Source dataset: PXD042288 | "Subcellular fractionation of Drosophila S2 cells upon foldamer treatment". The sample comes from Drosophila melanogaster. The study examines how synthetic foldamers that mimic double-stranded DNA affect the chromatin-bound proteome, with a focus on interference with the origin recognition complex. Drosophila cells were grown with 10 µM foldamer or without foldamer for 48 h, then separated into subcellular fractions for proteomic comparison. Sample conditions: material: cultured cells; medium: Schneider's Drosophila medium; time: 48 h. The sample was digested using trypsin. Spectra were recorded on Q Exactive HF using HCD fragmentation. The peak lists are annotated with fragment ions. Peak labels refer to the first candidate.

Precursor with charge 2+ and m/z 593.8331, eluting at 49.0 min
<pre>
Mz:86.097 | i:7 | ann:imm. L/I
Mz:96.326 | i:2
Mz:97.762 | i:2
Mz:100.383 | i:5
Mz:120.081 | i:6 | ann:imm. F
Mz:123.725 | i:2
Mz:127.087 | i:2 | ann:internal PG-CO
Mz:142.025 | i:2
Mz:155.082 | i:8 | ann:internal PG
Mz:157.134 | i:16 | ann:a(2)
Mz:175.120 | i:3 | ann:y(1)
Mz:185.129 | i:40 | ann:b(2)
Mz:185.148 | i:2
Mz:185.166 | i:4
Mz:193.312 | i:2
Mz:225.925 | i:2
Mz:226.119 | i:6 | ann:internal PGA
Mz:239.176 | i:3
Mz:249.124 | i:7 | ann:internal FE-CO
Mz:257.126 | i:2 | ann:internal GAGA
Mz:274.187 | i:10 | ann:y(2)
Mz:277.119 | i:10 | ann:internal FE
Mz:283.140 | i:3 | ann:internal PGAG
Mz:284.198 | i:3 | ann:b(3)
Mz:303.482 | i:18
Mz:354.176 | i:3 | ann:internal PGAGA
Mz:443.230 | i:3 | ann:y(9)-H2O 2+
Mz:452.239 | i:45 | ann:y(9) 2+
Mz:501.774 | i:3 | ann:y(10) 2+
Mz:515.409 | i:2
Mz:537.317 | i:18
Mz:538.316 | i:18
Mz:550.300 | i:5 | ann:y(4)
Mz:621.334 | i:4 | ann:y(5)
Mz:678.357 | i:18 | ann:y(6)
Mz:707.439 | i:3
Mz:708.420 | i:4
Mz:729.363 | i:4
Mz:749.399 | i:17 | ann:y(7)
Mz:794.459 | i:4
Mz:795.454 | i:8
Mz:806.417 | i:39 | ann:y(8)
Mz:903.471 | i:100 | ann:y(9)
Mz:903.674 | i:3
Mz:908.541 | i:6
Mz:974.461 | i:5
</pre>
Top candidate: ALVPGAGAFEVR (99%)
Modifications: none | Molecular formula: C54H87N15O15 | Theoretical neutral mass: 1185.6506 Da | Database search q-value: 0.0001 | Organism: Drosophila melanogaster | Order taken from the database: A1-L2, F9-E10